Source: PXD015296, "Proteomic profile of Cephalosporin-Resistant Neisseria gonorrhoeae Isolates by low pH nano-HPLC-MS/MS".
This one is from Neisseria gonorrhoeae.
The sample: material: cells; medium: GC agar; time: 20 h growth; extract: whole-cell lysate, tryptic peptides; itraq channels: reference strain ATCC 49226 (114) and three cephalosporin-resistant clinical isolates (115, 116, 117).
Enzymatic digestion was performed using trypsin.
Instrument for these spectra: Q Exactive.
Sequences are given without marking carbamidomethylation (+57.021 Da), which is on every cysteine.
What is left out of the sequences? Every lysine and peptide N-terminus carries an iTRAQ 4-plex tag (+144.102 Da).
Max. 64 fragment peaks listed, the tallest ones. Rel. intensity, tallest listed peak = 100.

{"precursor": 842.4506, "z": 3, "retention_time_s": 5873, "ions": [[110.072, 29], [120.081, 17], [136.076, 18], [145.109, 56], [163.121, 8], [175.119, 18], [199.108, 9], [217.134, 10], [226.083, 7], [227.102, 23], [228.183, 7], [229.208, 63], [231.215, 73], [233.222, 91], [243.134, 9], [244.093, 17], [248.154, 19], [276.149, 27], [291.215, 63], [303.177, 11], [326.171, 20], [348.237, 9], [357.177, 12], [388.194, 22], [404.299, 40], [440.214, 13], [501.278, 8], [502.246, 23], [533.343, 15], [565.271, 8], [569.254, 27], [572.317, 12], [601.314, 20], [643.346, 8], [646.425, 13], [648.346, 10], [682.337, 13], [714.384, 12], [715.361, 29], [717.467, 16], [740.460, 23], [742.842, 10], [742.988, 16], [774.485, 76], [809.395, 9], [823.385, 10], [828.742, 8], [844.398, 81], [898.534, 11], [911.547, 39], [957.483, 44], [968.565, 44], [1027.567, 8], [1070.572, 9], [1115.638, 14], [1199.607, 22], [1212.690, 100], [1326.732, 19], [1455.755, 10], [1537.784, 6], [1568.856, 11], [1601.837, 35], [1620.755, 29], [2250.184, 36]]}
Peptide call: MPEVNEILENPFGHGALELK, 99%
Mods: only the fixed ones; Formula: C108[13C]6H181N27[15N]2O33S; Calculated mass: 2524.3239 Da; Precursor mass error: +2.4 ppm; Cleavages seen: 18 of 19; Precursor neutral mass: 2524.330 Da; Stretches of unproven order: P2-E3
Annotation:
immonium H 110.07
immonium F 120.08
intact tag 145.11
internal PE-CO 199.11
internal NE-H2O 226.08
internal PE 227.10
internal EI 243.13
internal NE 244.09
a1 248.15
b1 276.15
y1 291.22
internal PEV 326.17
internal NEI 357.18
y2 404.30
internal PEVN 440.21
b3 502.25
y3 533.34
internal PEVNE 569.25
b4 601.31
y4 646.43
internal PEVNEI 682.34
b5 715.36
y5 717.47
y6 774.49
b6 844.40
y7 911.55
b7 957.48
y8 968.57
b8 1070.57
y9 1115.64
b9 1199.61
y10 1212.69
y11 1326.73
y12 1455.76
y13 1568.86
y19 2250.18